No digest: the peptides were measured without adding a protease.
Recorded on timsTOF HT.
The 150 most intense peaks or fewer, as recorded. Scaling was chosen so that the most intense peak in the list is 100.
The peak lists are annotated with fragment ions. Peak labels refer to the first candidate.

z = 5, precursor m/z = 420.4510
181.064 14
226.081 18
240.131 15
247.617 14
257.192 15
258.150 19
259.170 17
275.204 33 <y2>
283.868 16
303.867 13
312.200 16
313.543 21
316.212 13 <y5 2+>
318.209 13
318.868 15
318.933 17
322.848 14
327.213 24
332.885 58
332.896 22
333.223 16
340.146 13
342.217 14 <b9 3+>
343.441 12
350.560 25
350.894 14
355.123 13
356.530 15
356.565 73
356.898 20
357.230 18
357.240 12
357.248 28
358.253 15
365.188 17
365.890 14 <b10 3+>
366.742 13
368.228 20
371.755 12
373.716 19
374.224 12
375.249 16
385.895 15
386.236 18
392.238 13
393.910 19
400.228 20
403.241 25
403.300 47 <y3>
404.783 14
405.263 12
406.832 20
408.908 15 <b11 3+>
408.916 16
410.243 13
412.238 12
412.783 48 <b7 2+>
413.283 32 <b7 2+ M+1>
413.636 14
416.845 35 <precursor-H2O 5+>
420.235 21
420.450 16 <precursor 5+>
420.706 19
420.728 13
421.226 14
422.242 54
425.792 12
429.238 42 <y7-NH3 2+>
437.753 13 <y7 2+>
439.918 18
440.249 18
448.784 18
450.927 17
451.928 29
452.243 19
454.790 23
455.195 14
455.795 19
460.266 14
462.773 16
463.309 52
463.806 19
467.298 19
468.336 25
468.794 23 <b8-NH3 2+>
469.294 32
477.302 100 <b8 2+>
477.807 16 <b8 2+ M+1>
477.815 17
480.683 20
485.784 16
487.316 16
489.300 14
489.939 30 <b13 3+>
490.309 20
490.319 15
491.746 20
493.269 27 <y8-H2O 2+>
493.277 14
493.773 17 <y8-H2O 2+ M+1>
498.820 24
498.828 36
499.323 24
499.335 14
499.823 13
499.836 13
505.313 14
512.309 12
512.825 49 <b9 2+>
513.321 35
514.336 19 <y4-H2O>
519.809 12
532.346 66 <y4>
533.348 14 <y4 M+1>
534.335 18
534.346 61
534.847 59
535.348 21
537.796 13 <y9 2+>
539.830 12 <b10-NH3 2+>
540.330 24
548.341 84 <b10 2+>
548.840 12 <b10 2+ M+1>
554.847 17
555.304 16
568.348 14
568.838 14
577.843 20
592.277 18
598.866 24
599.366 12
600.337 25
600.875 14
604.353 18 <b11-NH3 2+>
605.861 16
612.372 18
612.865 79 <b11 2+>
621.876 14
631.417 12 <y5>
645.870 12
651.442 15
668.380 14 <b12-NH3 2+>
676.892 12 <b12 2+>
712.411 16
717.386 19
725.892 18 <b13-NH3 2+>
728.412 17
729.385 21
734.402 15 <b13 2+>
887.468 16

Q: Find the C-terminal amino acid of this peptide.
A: Lysine, i.e. K.

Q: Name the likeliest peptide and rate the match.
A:
1) IRAKRAKEAAEQDVEKKK 99%

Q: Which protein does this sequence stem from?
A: Large ribosomal subunit protein eL13 (Rpl13, P47963), residues 194 to 211.

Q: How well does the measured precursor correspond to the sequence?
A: From the calculated m/z, 420.4476, an error of +8.0 ppm follows.

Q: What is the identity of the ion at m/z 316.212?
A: For m/z 316.212, the assignment is y5 2+: the last 5 residues (VEKKK), charge 2+.